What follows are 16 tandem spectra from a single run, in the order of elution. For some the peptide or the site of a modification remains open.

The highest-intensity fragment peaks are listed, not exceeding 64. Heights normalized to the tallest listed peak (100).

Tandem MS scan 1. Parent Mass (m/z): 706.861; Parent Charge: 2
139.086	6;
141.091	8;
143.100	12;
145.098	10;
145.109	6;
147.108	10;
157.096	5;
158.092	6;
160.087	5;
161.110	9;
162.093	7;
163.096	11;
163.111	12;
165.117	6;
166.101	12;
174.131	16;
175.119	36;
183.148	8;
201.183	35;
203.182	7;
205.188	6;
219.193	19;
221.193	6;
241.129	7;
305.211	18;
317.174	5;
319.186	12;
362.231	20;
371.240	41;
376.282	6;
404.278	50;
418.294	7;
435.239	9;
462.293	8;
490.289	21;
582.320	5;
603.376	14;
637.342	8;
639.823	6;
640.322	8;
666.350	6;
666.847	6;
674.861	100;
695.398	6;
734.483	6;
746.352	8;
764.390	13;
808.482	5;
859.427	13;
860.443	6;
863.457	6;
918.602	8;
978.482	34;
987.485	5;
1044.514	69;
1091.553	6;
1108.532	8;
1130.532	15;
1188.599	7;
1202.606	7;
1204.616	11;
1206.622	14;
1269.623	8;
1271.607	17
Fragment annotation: {"674.861": "p-CH4SO(2+)", "371.240": "y3-CH4SO", "175.119": "y1", "978.482": "b6", "490.289": "b2", "362.231": "b1", "305.211": "intact tag", "603.376": "b3", "859.427": "y7-CH4SO", "764.390": "b4", "435.239": "y3", "746.352": "y6-CH4SO", "462.293": "a2", "1091.553": "b7", "863.457": "b5", "158.092": "y1-NH3", "987.485": "y8-CH4SO"}
Candidate: [+304.2054]-GQLC[+58.0055]VDLM[+15.9949]R
Confidence: 90%
Measured neutral mass: 1411.707 Da

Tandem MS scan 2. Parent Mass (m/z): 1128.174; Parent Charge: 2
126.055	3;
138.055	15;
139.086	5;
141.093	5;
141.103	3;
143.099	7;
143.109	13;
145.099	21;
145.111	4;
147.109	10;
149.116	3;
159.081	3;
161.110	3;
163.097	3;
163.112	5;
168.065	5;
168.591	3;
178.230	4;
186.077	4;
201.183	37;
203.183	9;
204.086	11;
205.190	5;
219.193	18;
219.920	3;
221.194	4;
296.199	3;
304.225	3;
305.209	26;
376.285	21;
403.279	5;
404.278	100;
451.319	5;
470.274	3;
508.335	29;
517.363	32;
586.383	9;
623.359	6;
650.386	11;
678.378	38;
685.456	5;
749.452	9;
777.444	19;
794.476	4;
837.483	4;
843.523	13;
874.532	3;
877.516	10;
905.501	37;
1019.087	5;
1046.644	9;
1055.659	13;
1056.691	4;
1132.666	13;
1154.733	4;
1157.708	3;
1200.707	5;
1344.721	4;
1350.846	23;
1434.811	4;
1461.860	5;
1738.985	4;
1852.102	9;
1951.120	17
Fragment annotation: {"404.278": "b1", "678.378": "b3", "905.501": "b5", "517.363": "b2", "508.335": "y2", "305.209": "intact tag", "1350.846": "y7", "376.285": "a1", "777.444": "b4", "843.523": "int(PVVK[+304.2054]D)", "1055.659": "y4", "650.386": "a3", "749.452": "a4", "1852.102": "y11", "623.359": "y3", "1461.860": "y8-NH3", "1200.707": "b8", "451.319": "y1", "1154.733": "y5", "1738.985": "y10"}
Candidate: [+304.2054]-VIC[+58.0055]VQPVVK[+304.2054]DGK[+304.2054]
Confidence: 90%
Measured neutral mass: 2254.333 Da

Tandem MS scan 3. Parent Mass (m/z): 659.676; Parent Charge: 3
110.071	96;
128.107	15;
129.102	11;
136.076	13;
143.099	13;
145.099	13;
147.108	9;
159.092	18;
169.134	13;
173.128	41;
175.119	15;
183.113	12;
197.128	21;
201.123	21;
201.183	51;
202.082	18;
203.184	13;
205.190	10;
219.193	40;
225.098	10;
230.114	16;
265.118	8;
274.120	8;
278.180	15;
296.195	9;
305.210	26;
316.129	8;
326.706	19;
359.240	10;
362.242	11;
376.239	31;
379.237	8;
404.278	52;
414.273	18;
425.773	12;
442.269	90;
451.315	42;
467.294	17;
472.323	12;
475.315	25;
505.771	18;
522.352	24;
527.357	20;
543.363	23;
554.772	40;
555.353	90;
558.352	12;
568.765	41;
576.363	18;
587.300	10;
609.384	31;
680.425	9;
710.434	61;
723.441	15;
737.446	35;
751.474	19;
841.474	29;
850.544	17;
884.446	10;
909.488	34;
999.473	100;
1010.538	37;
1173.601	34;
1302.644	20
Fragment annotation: {"999.473": "b6", "110.071": "Imm-H", "710.434": "y4", "404.278": "b1", "451.315": "y1", "568.765": "b7(2+)", "609.384": "y3", "841.474": "y5", "305.210": "intact tag", "475.315": "b2", "522.352": "y2", "576.363": "b3", "723.441": "b4", "558.352": "b3-H2O", "884.446": "b5", "296.195": "y3-H2O(2+)"}
Candidate: [+304.2054]-VATFC[+58.0055]DHMTSAK[+304.2054]
Confidence: 90%
Measured neutral mass: 1976.006 Da

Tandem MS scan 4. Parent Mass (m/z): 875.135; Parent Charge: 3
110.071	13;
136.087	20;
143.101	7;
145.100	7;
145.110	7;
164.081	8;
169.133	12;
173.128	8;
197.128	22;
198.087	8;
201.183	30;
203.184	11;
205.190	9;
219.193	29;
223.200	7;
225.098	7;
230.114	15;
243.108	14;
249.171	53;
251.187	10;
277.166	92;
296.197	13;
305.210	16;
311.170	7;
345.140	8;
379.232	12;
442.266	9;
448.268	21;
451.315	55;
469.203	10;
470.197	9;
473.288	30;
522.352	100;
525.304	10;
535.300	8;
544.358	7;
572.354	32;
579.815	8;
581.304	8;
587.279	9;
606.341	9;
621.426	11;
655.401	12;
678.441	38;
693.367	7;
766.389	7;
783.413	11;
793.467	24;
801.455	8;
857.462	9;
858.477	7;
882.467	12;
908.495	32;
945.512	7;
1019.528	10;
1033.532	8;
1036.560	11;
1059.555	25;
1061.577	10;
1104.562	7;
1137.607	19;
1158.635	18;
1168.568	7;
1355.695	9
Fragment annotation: nothing assigned
Candidate: unknown
Measured neutral mass: 2622.383 Da

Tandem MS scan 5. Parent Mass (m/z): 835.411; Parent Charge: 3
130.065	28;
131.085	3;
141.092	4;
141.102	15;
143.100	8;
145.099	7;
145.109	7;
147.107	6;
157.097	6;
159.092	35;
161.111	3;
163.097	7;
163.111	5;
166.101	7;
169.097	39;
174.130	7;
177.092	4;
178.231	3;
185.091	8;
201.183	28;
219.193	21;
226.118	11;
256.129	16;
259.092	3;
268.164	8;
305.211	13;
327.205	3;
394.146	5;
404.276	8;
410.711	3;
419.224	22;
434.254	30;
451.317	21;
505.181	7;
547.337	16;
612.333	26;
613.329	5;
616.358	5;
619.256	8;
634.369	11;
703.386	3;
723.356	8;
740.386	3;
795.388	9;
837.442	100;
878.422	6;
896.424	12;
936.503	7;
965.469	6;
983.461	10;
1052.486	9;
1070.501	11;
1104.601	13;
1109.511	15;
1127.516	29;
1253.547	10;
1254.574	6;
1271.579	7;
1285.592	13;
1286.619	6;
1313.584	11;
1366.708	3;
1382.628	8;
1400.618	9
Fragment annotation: {"837.442": "y4", "169.097": "int(PA)", "159.092": "Imm-W", "434.254": "b1", "1127.516": "b8", "612.333": "y2", "419.224": "y4(2+)", "451.317": "y1", "256.129": "int(SPA)", "547.337": "b2", "1109.511": "b8-H2O", "141.102": "int(PA-CO)", "305.211": "intact tag", "1104.601": "y7", "1285.592": "a9", "896.424": "b5", "1070.501": "b7", "1313.584": "b9", "634.369": "b3", "226.118": "int(PQ)", "983.461": "b6", "1400.618": "b10", "1052.486": "b7-H2O", "795.388": "b4", "1382.628": "b10-H2O", "268.164": "int(PAV)", "185.091": "int(SP)", "723.356": "y3-NH3", "936.503": "y5", "878.422": "b5-H2O", "157.097": "int(SP-CO)", "616.358": "b3-H2O", "410.711": "y4-NH3(2+)", "740.386": "y3"}
Candidate: [+304.2054]-ELSC[+58.0055]TSSGWSPAVPQC[+58.0055]K[+304.2054]
Confidence: 90%
Measured neutral mass: 2503.211 Da

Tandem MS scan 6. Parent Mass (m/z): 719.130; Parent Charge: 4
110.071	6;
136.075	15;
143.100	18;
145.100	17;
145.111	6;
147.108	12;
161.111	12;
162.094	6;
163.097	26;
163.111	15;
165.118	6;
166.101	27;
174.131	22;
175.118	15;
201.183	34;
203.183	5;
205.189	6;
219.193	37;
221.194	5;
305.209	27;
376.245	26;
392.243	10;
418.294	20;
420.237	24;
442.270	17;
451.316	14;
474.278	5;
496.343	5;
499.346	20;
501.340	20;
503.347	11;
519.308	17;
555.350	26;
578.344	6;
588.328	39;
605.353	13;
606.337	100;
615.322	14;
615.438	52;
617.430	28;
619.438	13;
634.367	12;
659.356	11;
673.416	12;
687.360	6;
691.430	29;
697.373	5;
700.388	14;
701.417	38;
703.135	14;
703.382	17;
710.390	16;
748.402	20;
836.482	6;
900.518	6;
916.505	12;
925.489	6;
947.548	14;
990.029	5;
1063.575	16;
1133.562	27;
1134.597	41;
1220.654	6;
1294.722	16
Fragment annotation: {"305.209": "intact tag", "418.294": "b1", "501.340": "b2-H2O", "748.402": "b4", "136.075": "Imm-Y", "175.118": "y1", "947.548": "y6", "916.505": "y11(2+)", "634.367": "b3", "474.278": "y6(2+)", "990.029": "y12(2+)"}
Candidate: [+304.2054]-ITDNM[+15.9949]FC[+58.0055]AGYK[+304.2054]PGEGK[+304.2054]R
Confidence: 90%
Measured neutral mass: 2872.491 Da

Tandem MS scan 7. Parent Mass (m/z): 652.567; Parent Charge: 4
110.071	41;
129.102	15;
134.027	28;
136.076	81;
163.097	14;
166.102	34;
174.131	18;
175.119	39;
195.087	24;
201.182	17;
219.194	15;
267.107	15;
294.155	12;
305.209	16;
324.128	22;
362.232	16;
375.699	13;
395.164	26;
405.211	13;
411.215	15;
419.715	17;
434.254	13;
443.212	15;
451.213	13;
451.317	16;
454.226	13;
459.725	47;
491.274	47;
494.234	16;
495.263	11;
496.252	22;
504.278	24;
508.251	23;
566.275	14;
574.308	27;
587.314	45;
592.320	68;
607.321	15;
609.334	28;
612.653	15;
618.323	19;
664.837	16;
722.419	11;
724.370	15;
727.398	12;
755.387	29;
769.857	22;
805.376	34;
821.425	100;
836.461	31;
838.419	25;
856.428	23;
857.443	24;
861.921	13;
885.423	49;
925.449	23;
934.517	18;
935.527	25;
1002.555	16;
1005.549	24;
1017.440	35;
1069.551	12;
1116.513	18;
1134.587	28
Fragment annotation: {"821.425": "y7-CH4SO", "136.076": "Imm-Y", "592.320": "b3", "885.423": "y7", "491.274": "b2", "587.314": "y5-CH4SO", "110.071": "Imm-H", "175.119": "y1", "1017.440": "b6", "805.376": "b12(2+)", "755.387": "b4", "1134.587": "y10-CH4SO", "574.308": "b3-H2O", "395.164": "int(GHEA)", "838.419": "b5-H2O", "504.278": "y4", "1005.549": "y9-CH4SO", "856.428": "b5", "324.128": "int(GHE)", "769.857": "b11(2+)", "1116.513": "b7", "362.232": "b1", "724.370": "y6-CH4SO", "411.215": "y7-CH4SO(2+)", "443.212": "y7(2+)", "405.211": "y3", "861.921": "b13(2+)", "1069.551": "y9", "294.155": "int(VGH)"}
Candidate: [+304.2054]-GETYTC[+58.0055]VVGHEALPHM[+15.9949]VTER
Confidence: 90%
Measured neutral mass: 2606.239 Da

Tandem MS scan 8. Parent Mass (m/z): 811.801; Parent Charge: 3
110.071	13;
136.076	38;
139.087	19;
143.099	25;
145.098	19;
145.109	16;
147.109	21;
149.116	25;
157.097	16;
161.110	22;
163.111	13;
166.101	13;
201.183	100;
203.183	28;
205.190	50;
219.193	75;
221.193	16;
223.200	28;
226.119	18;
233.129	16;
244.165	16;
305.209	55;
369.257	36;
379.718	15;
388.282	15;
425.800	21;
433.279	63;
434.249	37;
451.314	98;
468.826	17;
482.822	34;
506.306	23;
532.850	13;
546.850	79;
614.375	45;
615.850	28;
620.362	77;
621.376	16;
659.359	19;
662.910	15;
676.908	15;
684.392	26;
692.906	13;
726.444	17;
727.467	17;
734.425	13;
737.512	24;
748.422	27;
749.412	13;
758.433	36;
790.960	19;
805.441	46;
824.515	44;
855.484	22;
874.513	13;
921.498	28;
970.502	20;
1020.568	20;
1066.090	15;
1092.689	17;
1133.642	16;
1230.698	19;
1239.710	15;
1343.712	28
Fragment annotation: {"451.314": "y1", "620.362": "b5(2+)", "305.209": "intact tag", "805.441": "b8(2+)", "614.375": "y2", "824.515": "y4", "136.076": "Imm-Y", "369.257": "b1(2+)", "748.422": "b7(2+)", "684.392": "b6(2+)", "737.512": "b1", "506.306": "b3(2+)", "425.800": "b2(2+)", "727.467": "y3", "1239.710": "b5"}
Candidate: [+304.2054]-K[+304.2054]IC[+58.0055]LDQQNPLYK[+304.2054]
Confidence: 90%
Measured neutral mass: 2432.381 Da
Likely interfering peptide: [iTRAQ8plex]-QK[iTRAQ8plex]VQPYLDEFQK[iTRAQ8plex]/3 at m/z 812.47, with y3 726.444, y4 855.484, b4 1092.689, y8 1343.712

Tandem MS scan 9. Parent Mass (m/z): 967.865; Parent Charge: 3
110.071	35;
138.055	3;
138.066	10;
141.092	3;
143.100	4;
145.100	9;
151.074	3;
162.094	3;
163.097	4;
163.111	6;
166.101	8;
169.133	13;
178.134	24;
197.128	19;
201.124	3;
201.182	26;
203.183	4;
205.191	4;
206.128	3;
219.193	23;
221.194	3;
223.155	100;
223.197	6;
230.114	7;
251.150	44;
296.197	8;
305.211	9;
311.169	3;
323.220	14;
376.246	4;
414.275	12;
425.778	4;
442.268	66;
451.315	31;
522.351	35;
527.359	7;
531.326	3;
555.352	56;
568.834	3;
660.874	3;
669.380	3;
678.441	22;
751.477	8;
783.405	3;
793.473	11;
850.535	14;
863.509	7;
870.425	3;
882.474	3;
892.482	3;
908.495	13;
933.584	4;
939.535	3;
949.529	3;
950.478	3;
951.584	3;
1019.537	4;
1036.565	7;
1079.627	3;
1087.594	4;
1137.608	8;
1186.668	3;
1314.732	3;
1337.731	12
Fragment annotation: {"442.268": "b1", "555.352": "b2", "110.071": "Imm-H", "522.351": "y2", "451.315": "y1", "678.441": "y4", "197.128": "int(PV)", "850.535": "b5", "169.133": "int(PV-CO)", "908.495": "y6", "1337.731": "b10", "414.275": "a1", "793.473": "y5", "305.211": "intact tag", "751.477": "b4", "296.197": "int(PVV)", "1137.608": "y8", "527.359": "a2", "1036.565": "y7", "230.114": "int(TQ)", "1019.537": "y7-NH3", "425.778": "b5(2+)", "376.246": "b4(2+)", "933.584": "b6-H2O", "531.326": "b7-H2O(2+)", "201.124": "int(VT)", "568.834": "b8(2+)", "1079.627": "b7", "660.874": "b10-NH3(2+)", "951.584": "b6", "669.380": "b10(2+)"}
Candidate: [iTRAQ8plex]-HIPVVTQGSNVQSLTQDDGVAK[iTRAQ8plex]
Confidence: 99%
Mods: an iTRAQ 8-plex tag on the N-terminus and an iTRAQ 8-plex tag on K22; Measured neutral mass: 2900.573 Da

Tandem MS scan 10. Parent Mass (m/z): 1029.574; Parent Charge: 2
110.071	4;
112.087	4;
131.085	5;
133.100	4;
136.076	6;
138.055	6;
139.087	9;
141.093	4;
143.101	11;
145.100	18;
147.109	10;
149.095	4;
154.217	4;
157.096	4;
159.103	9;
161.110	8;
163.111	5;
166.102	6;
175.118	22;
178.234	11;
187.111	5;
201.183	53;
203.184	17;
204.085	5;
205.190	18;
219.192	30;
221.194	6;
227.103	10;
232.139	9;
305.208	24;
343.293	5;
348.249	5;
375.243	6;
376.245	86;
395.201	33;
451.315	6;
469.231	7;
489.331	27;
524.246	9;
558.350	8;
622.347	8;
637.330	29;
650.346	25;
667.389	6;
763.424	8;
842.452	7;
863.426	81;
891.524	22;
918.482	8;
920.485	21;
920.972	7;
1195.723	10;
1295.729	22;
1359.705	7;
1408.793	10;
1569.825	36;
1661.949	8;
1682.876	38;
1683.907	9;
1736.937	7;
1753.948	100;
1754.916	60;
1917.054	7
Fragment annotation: {"376.245": "b1", "863.426": "y7", "1682.876": "y11", "1569.825": "y10", "395.201": "y3", "637.330": "y5", "489.331": "b2", "650.346": "b3", "1295.729": "y8", "175.118": "y1", "1195.723": "b5", "1408.793": "y9", "227.103": "int(PE)", "524.246": "y4", "232.139": "y2", "763.424": "b4", "622.347": "a3", "469.231": "int(PEIE)", "136.076": "Imm-Y", "348.249": "a1", "112.087": "Imm-R-NH3"}
Candidate: [+304.2054]-ALC[+58.0055]LK[+304.2054]PEIEYGR
Confidence: 90%
Measured neutral mass: 2057.133 Da

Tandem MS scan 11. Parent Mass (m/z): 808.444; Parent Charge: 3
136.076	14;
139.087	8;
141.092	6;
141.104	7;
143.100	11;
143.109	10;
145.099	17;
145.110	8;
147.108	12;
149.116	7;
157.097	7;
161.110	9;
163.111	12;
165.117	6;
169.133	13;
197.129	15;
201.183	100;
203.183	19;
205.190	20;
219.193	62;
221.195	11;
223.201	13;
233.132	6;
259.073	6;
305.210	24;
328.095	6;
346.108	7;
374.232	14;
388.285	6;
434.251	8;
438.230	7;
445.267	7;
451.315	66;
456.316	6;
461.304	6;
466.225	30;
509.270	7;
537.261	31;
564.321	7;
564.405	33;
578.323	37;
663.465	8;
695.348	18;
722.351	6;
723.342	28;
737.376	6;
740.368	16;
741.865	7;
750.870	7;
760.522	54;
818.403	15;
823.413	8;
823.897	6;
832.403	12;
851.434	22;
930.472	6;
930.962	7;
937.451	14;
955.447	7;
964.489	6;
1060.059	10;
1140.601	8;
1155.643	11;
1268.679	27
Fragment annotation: {"451.315": "y1", "760.522": "y4", "578.323": "b4(2+)", "564.405": "y2", "537.261": "b2", "466.225": "b1", "723.342": "b3", "1268.679": "y8", "305.210": "intact tag", "695.348": "a3", "197.129": "int(PV)", "136.076": "Imm-Y", "169.133": "int(PV-CO)", "832.403": "b8(2+)", "1155.643": "b4", "663.465": "y3", "741.865": "b7-H2O(2+)", "438.230": "a1", "509.270": "a2", "750.870": "b7(2+)", "346.108": "int(PC[+58.0055]S)", "930.472": "b10(2+)", "259.073": "int(PC[+58.0055])", "328.095": "int(PC[+58.0055]S-H2O)", "823.897": "b8-NH3(2+)"}
Candidate: [+304.2054]-C[+58.0055]AWK[+304.2054]PC[+58.0055]SYPVIK[+304.2054]
Confidence: 90%
Measured neutral mass: 2422.310 Da

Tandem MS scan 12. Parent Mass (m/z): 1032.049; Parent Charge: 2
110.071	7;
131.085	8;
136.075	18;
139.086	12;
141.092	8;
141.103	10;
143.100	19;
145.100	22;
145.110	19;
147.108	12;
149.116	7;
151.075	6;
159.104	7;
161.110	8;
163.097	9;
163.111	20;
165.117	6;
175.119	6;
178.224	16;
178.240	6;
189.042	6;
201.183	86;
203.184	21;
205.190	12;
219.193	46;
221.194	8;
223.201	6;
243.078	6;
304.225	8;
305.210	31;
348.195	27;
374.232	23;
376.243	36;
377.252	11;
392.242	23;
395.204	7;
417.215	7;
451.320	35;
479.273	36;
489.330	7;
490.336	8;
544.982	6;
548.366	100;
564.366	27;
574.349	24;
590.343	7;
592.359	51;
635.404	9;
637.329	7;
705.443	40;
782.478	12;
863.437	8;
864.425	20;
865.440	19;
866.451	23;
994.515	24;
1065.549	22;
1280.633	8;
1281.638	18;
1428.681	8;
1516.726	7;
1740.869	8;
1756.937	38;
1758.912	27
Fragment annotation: {"548.366": "y2", "592.359": "b3", "705.443": "b4", "479.273": "b2", "451.320": "y1", "305.210": "intact tag", "564.366": "a3", "574.349": "b3-H2O", "994.515": "b6", "392.242": "b1", "866.451": "b5", "1065.549": "b7", "1281.638": "b9", "782.478": "y4", "635.404": "y3", "1428.681": "b10"}
Candidate: [+304.2054]-SSLIC[+58.0055]QATDFSPK[+304.2054]
Confidence: 90%
Measured neutral mass: 2062.083 Da

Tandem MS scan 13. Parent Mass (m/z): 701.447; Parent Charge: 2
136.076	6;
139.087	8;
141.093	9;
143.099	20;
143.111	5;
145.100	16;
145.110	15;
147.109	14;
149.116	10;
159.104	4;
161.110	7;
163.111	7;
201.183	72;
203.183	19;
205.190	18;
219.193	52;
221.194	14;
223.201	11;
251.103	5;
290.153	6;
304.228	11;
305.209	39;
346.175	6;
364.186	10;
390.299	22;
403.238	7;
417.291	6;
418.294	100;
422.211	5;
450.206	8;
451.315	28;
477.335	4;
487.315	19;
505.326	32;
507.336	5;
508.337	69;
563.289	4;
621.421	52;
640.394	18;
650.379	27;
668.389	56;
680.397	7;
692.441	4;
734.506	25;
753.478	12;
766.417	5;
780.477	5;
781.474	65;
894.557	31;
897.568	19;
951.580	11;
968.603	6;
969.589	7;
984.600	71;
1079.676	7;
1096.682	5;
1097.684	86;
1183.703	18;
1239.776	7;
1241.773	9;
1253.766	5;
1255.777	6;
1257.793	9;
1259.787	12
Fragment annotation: {"418.294": "b1", "984.600": "y6", "508.337": "y2", "781.474": "b4", "668.389": "b3", "621.421": "y3", "305.209": "intact tag", "505.326": "b2", "894.557": "b5", "451.315": "y1", "650.379": "b3-H2O", "734.506": "y4", "390.299": "a1", "487.315": "b2-H2O", "897.568": "y5", "640.394": "a3", "753.478": "a4", "951.580": "b6", "364.186": "int(SYI)", "136.076": "Imm-Y", "346.175": "int(SYI-H2O)", "251.103": "int(SY)", "477.335": "a2", "692.441": "p-H2O(2+)"}
Candidate: [iTRAQ8plex]-ISYIIGK[iTRAQ8plex]
Confidence: 90%
Mods: an iTRAQ 8-plex tag on the N-terminus and an iTRAQ 8-plex tag on K7; Measured neutral mass: 1400.879 Da

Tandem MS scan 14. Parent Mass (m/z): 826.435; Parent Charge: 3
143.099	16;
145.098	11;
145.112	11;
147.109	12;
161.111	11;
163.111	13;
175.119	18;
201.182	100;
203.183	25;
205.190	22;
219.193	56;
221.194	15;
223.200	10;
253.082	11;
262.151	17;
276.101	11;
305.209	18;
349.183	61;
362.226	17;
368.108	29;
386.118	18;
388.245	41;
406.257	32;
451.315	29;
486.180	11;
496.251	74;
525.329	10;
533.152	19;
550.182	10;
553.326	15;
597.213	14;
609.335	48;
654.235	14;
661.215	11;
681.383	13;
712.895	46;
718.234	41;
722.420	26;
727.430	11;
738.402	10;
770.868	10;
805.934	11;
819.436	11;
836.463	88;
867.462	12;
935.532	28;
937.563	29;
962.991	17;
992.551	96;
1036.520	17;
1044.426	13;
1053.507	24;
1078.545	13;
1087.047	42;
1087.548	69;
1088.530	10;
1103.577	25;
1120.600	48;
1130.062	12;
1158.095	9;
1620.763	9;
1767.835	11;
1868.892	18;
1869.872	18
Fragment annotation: {"712.895": "y9(2+)", "406.257": "b1", "937.563": "y5", "451.315": "y1", "1053.507": "b8", "305.209": "intact tag", "1036.520": "y16(2+)", "962.991": "y15(2+)", "553.326": "b2", "681.383": "b4", "867.462": "b6", "727.430": "y3", "805.934": "y11(2+)", "738.402": "b5", "525.329": "a2", "770.868": "b12(2+)", "1620.763": "b13-NH3"}
Candidate: [+304.2054]-TFGAGEADC[+58.0055]GLRPLFEK[+304.2054]
Confidence: 90%
Measured neutral mass: 2476.283 Da

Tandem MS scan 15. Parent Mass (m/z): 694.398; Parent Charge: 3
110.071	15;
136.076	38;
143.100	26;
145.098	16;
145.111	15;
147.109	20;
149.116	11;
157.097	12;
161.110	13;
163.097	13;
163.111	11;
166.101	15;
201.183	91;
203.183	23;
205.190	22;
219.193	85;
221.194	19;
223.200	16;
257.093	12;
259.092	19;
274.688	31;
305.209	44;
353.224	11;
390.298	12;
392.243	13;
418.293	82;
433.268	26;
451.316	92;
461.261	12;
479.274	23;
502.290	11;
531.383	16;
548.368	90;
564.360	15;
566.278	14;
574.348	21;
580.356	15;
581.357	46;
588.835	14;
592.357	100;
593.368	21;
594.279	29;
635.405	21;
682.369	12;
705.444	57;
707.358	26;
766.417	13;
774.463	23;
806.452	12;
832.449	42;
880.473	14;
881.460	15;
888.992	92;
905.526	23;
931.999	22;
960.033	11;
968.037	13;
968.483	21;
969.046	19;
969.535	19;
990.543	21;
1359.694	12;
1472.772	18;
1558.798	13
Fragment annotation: {"451.316": "y1", "418.293": "b1", "305.209": "intact tag", "832.449": "y11(2+)", "905.526": "y5", "531.383": "b2", "588.835": "b7(2+)", "766.417": "b10(2+)", "390.298": "a1"}
Candidate: [+304.2054]-LLQC[+58.0055]LSRPEEVK[+304.2054]
Confidence: 90%
Measured neutral mass: 2080.172 Da

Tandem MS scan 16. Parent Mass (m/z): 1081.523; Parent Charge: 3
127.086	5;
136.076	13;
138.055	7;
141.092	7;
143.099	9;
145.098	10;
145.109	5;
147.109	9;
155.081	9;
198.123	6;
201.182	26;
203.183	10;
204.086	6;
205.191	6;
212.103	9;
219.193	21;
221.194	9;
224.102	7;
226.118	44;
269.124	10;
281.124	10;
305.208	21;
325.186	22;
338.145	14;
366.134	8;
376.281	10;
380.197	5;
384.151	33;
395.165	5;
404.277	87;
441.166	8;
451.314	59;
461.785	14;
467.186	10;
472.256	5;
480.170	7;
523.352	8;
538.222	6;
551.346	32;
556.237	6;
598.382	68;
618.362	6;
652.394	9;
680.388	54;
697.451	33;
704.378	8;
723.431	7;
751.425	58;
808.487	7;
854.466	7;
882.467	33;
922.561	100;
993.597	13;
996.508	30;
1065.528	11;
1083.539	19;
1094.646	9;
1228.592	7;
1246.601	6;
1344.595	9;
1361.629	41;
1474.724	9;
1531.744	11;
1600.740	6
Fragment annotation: {"922.561": "y5", "404.277": "b1", "598.382": "y2", "451.314": "y1", "751.425": "b4", "680.388": "b3", "226.118": "int(PQ)", "1361.629": "b9", "882.467": "b5", "697.451": "y3", "551.346": "b2", "996.508": "b6", "325.186": "int(PQV)", "1083.539": "b7", "461.785": "y5(2+)", "993.597": "y6", "136.076": "Imm-Y", "1531.744": "b11", "1065.528": "b7-H2O", "376.281": "a1", "1094.646": "y7", "1474.724": "b10", "1344.595": "b9-NH3", "652.394": "a3", "523.352": "a2", "854.466": "a5", "1228.592": "b8-H2O", "808.487": "y4-NH3", "723.431": "a4", "480.170": "int(NSYD)", "198.123": "int(PQ-CO)", "1246.601": "b8", "472.256": "int(PQVF)"}
Candidate: [+304.2054]-VFEAMNSYDLGC[+58.0055]GP[+15.9949]GGGDTAPQVFK[+304.2054]
Confidence: 90%
Measured neutral mass: 3241.547 Da

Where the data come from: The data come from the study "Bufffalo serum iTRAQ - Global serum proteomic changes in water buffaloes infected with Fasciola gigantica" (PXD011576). Origin (species): Bos taurus. The study examines how infection with the liver fluke Fasciola gigantica changes the serum proteome of water buffaloes, in search of diagnostic biomarkers. Infected and mock-infected buffaloes were sampled at 3, 42 and 70 days post-infection, and pooled serum samples were compared by iTRAQ 8-plex labelling. Selected proteins were then validated by PRM. The sample: material: serum; extract: abundant protein depletion (ProteoMiner), tryptic peptides. The digest was prepared with trypsin. The instrument was LTQ Orbitrap, and the fragmentation method was HCD.